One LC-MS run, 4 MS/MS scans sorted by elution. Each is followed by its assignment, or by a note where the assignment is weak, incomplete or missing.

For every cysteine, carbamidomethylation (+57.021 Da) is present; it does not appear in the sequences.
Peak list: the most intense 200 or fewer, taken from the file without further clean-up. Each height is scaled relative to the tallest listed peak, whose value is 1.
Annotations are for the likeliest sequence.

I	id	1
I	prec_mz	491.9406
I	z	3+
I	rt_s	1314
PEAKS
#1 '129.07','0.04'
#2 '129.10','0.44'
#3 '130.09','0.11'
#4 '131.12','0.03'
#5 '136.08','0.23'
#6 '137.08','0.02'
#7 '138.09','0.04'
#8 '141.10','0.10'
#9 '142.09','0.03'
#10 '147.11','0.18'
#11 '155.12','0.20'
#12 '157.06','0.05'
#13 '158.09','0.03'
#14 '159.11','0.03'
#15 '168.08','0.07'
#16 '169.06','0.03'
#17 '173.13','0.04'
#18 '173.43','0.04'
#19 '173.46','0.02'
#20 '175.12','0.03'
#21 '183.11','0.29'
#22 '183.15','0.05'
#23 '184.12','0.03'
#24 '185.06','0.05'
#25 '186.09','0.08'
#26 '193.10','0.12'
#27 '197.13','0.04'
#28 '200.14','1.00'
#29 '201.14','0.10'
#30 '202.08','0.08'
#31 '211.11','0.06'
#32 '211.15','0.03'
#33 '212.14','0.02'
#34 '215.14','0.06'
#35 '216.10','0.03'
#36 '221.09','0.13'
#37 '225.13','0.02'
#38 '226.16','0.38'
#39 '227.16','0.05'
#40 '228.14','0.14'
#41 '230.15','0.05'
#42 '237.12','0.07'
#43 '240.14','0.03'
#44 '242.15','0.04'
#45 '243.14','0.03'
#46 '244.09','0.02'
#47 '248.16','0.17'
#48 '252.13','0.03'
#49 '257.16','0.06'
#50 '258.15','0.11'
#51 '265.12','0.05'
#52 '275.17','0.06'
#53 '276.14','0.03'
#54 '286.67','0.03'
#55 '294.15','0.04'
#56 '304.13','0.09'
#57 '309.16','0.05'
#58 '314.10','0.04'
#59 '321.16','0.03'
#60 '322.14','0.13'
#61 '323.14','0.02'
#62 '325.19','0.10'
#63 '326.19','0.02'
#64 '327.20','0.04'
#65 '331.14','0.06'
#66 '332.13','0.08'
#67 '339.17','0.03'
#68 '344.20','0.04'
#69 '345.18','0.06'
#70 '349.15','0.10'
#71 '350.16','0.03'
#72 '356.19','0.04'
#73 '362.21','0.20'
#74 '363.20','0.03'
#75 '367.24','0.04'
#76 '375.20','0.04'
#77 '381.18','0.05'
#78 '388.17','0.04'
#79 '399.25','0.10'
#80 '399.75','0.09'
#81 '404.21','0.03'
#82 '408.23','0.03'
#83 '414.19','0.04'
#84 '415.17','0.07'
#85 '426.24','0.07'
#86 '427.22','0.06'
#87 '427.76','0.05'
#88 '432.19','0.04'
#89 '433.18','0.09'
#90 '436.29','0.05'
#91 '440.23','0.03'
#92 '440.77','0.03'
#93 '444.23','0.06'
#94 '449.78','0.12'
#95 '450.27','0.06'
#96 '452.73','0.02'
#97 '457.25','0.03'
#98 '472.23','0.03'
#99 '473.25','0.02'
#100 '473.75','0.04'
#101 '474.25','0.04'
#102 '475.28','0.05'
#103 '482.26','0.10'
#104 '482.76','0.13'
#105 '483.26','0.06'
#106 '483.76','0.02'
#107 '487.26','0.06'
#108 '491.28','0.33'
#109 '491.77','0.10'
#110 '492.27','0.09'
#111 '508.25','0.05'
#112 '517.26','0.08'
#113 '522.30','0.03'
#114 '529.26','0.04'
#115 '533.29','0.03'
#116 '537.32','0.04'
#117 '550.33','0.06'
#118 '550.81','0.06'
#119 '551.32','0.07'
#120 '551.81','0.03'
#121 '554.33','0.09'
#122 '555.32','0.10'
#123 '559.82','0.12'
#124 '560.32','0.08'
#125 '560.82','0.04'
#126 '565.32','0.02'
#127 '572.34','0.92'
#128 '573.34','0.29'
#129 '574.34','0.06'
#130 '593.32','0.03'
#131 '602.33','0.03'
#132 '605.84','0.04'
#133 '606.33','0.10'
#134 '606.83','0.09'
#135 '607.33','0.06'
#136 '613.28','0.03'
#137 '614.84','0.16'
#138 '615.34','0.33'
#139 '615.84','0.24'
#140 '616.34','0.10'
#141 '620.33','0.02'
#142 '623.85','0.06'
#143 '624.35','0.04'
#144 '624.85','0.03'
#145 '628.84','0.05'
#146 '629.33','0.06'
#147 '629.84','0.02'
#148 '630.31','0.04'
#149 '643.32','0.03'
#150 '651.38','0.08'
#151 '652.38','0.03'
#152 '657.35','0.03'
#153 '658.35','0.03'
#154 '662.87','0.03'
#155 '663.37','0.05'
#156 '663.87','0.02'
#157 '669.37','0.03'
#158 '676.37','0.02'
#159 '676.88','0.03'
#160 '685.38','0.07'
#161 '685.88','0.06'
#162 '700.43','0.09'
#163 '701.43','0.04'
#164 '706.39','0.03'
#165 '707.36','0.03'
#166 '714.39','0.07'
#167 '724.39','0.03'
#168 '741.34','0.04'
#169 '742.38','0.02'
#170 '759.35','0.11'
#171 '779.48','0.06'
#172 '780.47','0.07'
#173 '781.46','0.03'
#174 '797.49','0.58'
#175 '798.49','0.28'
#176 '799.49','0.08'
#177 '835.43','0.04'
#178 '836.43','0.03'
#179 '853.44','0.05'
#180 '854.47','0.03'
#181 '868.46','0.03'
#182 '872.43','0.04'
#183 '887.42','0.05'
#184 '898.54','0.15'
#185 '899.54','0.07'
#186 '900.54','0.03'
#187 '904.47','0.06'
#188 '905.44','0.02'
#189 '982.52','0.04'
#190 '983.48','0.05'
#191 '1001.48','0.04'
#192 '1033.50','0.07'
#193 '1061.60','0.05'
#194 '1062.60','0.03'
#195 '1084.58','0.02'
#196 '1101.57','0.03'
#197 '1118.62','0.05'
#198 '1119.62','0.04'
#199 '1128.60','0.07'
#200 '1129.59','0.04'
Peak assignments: y1 147.11 | y2 248.16 | y3 362.21 | y4 475.28 | y5 572.34 | y5^2 286.67 | y6 700.43 | y7 797.49 | y7^2 399.25 | y8 898.54 | y8^2 449.78 | y9 1061.60 | y10 1118.62 | y10^2 559.82 | y11^2 623.85 | b2 228.14 | b3 356.19 | y1-H2O 129.10 | y1-NH3 130.09 | y2-H2O 230.15 | y3-H2O 344.20 | y3-NH3 345.18 | y5-H2O 554.33 | y5-NH3 555.32 | y7-H2O 779.48 | y7-NH3 780.47 | y8-H2O^2 440.77 | y9-H2O^2 522.30 | y10-H2O^2 550.81 | y11-H2O^2 614.84 | y11-NH3^2 615.34 | b2-NH3 211.11 | b3-NH3 339.17 | b9-NH3 982.52 | a2 200.14 | internal QG-CO 158.09 | internal PI-CO 183.15 | internal QG 186.09 | internal GY-CO 193.10 | internal PI 211.15 | internal NT 216.10 | internal GY 221.09 | internal PK 226.16 | internal LQ 242.15 | internal GYT-H2O 304.13 | internal GYT 322.14 | internal PIN 325.19 | internal QGY 349.15 | internal PINT 426.24 | internal PKPI 436.29 | internal PKPINT 651.38 | imm(Y) 136.08 | imm(Y) iso1 137.08 | a2 iso1 201.14 | internal PK iso1 227.16 | internal GYT iso1 323.14 | internal QGY iso1 350.16 | y3 iso1 363.20 | y7^2 iso1 399.75 | y10^2 iso1 560.32 | y10^2 iso2 560.82 | y5 iso1 573.34 | y11-NH3^2 iso1 615.84 | y11-NH3^2 iso2 616.34 | y11^2 iso1 624.35 | y11^2 iso2 624.85 | y6 iso1 701.43 | y7 iso1 798.49 | y7 iso2 799.49 | y8 iso1 899.54 | y8 iso2 900.54 | y9 iso1 1062.60 | y10 iso1 1119.62
What it could be:
1) NLQGYTPKPINTK (0.99)
Formula: C66H108N18O20 | Error: +0.8 ppm | Bonds covered: 11 of 12 | Measured neutral mass: 1472.800 Da

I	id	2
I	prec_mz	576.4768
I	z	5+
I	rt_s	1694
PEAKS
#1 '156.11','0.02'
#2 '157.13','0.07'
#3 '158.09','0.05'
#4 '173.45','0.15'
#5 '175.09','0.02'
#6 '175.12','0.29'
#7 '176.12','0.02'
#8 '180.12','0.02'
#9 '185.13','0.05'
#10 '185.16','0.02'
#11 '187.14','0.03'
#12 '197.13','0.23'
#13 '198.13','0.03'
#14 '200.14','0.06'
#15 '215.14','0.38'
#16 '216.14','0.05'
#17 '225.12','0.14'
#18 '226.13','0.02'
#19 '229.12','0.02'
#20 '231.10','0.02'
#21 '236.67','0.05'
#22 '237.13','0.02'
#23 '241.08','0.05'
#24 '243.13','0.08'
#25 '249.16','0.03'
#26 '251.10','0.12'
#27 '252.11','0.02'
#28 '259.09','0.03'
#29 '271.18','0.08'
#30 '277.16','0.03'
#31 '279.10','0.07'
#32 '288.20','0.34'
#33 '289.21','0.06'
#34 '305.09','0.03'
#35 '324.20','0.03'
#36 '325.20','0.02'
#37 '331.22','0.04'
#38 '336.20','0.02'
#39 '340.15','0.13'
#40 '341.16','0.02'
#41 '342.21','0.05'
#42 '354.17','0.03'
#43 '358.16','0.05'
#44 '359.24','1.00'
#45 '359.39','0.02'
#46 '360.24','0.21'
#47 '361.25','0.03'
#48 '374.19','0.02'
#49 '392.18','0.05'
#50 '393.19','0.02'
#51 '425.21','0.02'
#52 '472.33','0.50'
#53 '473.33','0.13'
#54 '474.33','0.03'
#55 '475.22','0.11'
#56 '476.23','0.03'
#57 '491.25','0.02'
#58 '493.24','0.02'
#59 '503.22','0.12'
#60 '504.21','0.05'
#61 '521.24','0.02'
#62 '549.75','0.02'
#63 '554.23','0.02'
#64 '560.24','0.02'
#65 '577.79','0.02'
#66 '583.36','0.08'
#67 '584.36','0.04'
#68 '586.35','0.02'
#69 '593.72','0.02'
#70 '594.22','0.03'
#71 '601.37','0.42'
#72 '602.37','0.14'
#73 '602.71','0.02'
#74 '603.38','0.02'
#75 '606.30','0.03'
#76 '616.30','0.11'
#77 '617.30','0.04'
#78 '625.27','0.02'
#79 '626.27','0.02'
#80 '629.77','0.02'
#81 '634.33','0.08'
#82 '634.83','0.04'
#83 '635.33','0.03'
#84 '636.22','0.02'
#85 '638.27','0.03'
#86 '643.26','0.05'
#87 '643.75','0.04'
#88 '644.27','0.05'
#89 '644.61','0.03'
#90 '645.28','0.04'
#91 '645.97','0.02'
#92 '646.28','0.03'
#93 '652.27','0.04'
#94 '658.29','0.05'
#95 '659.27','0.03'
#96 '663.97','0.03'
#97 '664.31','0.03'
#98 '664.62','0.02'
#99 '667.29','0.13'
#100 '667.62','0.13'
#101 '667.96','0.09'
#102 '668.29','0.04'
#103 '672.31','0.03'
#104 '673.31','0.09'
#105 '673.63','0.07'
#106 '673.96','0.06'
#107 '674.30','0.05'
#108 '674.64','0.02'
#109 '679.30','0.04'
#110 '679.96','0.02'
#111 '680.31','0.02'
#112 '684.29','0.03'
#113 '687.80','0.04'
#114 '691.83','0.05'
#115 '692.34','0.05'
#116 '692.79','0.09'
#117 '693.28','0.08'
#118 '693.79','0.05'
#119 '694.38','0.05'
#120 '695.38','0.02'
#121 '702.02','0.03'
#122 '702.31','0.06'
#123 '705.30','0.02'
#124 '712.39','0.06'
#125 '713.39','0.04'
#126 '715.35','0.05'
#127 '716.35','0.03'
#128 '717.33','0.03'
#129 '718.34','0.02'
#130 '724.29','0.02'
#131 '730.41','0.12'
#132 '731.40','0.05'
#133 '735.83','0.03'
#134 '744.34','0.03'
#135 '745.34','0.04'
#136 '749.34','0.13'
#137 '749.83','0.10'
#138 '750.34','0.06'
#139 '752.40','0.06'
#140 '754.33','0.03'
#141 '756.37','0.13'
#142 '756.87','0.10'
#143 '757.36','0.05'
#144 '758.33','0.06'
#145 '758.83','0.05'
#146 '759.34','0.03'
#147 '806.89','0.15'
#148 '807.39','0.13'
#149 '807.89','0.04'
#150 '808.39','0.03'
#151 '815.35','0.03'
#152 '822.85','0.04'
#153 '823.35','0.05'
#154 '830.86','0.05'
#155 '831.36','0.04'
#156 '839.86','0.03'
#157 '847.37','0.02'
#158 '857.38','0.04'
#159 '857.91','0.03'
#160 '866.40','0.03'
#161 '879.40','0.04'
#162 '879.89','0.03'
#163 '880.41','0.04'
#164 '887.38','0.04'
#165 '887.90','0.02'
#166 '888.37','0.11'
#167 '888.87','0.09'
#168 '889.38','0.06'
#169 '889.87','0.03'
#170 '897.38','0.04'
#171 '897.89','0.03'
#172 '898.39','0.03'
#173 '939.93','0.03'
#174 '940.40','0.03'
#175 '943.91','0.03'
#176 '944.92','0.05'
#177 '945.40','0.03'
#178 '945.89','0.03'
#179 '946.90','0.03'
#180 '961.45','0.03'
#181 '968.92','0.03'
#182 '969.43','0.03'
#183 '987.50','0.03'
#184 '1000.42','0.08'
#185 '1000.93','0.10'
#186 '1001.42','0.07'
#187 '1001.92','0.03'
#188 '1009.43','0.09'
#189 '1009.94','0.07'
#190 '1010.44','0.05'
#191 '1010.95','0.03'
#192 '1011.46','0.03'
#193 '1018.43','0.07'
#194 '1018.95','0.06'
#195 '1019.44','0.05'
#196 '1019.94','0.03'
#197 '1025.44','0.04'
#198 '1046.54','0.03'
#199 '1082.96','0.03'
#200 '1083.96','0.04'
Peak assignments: y1 175.12 | y2 288.20 | y3 359.24 | y3^2 180.12 | y4 472.33 | y4^2 236.67 | y5 601.37 | y6 730.41 | b2 243.13 | b3 358.16 | b11^2 691.83 | b14^2 866.40 | b17^2 1018.43 | b17^3 679.30 | y1-NH3 158.09 | y2-NH3 271.18 | y3-NH3 342.21 | y5-H2O 583.36 | y6-H2O 712.39 | y6-NH3 713.39 | b2-H2O 225.12 | b3-H2O 340.15 | b4-H2O 503.22 | b5-H2O 616.30 | b14-H2O^2 857.38 | b17-H2O^2 1009.43 | a2 215.14 | internal LA-CO 157.13 | internal LA 185.13 | internal LD 229.12 | internal EE-CO 231.10 | internal EE-H2O 241.08 | internal YL-CO 249.16 | internal DY-CO 251.10 | internal EE 259.09 | internal YL 277.16 | internal DY 279.10 | internal VHH 374.19 | internal LDY 392.18 | y1 iso1 176.12 | a2 iso1 216.14 | b2-H2O iso1 226.13 | internal DY-CO iso1 252.11 | y2 iso1 289.21 | b3-H2O iso1 341.16 | y3 iso1 360.24 | y3 iso2 361.25 | internal LDY iso1 393.19 | y4 iso1 473.33 | y4 iso2 474.33 | b4-H2O iso1 504.21 | y5-H2O iso1 584.36 | y5 iso1 602.37 | b5-H2O iso1 617.30 | b17-H2O^2 iso1 1009.94 | b17-H2O^2 iso2 1010.44 | b17-H2O^2 iso3 1010.95
What it could be:
1) ELDYLVVHHM[Oxidation]EPDHCGSIEELALR (0.90)
Formula: C124H192N34O41S2 | Error: +1.8 ppm | Bonds covered: 11 of 23 | Measured neutral mass: 2877.348 Da

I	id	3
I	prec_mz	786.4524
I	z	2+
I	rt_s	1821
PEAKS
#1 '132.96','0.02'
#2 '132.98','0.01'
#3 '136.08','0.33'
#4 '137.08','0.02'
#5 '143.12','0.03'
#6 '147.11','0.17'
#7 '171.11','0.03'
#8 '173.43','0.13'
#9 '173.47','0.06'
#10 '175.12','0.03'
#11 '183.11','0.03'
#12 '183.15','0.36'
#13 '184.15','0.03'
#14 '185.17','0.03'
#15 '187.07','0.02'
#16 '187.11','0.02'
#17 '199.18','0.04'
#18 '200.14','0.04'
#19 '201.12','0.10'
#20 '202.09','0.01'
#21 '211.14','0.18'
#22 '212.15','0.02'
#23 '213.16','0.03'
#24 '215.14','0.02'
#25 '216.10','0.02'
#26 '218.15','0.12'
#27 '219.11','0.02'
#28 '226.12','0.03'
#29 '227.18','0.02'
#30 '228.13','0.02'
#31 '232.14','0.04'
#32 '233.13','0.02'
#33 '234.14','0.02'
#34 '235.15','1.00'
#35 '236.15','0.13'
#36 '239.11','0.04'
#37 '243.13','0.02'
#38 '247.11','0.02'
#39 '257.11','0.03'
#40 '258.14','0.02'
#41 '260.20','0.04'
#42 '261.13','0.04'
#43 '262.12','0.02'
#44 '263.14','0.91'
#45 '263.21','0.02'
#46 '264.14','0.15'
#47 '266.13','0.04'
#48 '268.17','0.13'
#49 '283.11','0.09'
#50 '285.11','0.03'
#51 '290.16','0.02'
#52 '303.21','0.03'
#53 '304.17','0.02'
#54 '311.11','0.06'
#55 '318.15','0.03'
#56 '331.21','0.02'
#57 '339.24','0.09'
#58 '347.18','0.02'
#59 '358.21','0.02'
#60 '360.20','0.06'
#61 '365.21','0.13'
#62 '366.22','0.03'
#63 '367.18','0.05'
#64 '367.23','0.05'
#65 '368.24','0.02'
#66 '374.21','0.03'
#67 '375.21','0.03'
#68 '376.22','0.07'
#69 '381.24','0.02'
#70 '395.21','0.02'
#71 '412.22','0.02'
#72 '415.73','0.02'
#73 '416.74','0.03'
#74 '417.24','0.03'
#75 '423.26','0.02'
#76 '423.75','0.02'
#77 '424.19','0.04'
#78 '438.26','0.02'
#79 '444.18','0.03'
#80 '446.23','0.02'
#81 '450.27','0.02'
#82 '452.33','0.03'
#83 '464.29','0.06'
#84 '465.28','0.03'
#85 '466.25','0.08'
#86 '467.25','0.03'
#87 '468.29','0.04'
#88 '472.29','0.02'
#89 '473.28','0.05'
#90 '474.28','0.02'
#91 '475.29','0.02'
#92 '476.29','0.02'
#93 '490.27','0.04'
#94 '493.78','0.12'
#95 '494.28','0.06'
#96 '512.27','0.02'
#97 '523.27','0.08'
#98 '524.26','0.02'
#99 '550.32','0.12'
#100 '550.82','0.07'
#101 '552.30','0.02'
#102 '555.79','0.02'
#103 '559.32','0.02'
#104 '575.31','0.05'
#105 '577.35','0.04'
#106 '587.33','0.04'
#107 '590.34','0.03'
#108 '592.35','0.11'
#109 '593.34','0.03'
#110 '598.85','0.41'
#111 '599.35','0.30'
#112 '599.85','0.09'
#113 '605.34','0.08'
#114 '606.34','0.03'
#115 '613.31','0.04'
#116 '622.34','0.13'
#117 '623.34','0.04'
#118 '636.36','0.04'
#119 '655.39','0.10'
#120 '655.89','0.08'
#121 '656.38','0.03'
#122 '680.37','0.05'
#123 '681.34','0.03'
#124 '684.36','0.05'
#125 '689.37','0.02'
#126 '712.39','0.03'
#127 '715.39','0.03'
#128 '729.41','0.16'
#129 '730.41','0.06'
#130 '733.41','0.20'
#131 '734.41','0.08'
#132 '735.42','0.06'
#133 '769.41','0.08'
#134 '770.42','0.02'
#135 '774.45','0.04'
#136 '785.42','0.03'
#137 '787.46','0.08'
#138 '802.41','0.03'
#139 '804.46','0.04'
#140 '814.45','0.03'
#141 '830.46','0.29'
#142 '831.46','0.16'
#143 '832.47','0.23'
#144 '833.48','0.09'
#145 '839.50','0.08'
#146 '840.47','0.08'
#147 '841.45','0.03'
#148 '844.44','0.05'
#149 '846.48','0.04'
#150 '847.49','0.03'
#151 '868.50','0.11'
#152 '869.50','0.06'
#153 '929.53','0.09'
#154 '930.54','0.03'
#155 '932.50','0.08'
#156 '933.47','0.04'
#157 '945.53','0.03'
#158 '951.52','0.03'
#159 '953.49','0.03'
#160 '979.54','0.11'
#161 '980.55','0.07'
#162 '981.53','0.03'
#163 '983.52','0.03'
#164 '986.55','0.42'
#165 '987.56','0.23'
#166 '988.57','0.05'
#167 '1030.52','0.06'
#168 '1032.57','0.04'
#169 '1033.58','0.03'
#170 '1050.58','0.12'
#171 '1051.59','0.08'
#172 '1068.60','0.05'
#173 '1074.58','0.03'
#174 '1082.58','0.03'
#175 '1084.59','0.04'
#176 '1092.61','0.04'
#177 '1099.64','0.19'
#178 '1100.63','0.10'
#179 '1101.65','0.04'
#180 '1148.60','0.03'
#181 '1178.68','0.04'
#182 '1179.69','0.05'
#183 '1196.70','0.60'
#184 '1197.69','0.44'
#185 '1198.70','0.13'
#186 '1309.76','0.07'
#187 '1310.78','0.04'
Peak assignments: y1 147.11 | y2 218.15 | y3 365.21 | y4 464.29 | y5 592.35 | y6 729.41 | y7 830.46 | y7^2 415.73 | y8 929.53 | y9 986.55 | y9^2 493.78 | y10 1099.64 | y10^2 550.32 | y11 1196.70 | y11^2 598.85 | y12 1309.76 | y12^2 655.39 | b2 263.14 | b3 376.22 | b4 473.28 | y2-H2O 200.14 | y2-NH3 201.12 | y5-NH3 575.31 | y6-NH3 712.39 | y11-H2O 1178.68 | y11-NH3^2 590.34 | b3-H2O 358.21 | a2 235.15 | internal LP-CO 183.15 | internal VL-CO 185.17 | internal LP 211.14 | internal VL 213.16 | internal QV 228.13 | internal HQ 266.13 | internal PLG 268.17 | internal THQ 367.18 | internal GVTH 395.21 | internal VTHQ 466.25 | internal PLGVTH 605.34 | imm(Y) 136.08 | imm(Y) iso1 137.08 | internal LP-CO iso1 184.15 | internal LP iso1 212.15 | a2 iso1 236.15 | b2 iso1 264.14 | y3 iso1 366.22 | internal VTHQ iso1 467.25 | y9^2 iso1 494.28 | y10^2 iso1 550.82 | y11^2 iso1 599.35 | y11^2 iso2 599.85 | y12^2 iso1 655.89 | y6 iso1 730.41 | y7 iso1 831.46 | y8 iso1 930.54 | y9 iso1 987.56 | y9 iso2 988.57 | y11-H2O iso1 1179.69 | y11 iso1 1197.69 | y11 iso2 1198.70 | y12 iso1 1310.78
What it could be:
1) YVLPLGVTHQVFAK (0.99)
Formula: C76H118N18O18 | Error: +2.0 ppm | Bonds covered: 12 of 13 | Measured neutral mass: 1570.890 Da

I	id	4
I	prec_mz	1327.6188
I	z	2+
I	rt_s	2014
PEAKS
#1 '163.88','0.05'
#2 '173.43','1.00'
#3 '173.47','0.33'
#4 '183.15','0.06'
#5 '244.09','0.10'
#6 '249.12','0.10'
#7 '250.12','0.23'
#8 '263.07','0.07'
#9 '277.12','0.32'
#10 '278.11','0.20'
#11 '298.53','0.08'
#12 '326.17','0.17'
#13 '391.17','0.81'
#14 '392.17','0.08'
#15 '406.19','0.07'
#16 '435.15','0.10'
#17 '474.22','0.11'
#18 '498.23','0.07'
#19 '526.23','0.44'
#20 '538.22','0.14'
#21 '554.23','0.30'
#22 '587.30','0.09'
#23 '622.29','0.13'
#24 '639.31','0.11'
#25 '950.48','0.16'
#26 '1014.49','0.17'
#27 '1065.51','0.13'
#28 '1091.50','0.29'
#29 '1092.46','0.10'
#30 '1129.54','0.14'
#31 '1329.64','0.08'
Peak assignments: y4 538.22 | y8 1014.49 | b2 277.12 | b4 554.23 | y4-CH4SO 474.22 | y5-CH4SO 587.30 | a2 249.12 | a4 526.23 | internal PLD 326.17
What it could be:
1) FENYIPLDNGVTYNSYLIM[Oxidation]DEK (0.60)
2) other (0.40)
Measured neutral mass: 2653.223 Da

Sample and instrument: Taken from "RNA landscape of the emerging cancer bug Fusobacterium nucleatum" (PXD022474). Origin (species): Fusobacterium nucleatum subsp. nucleatum ATCC 23726. The sample: strain: ATCC 23726. Cleavage enzyme: trypsin. Which instrument and fragmentation? Orbitrap Fusion and HCD.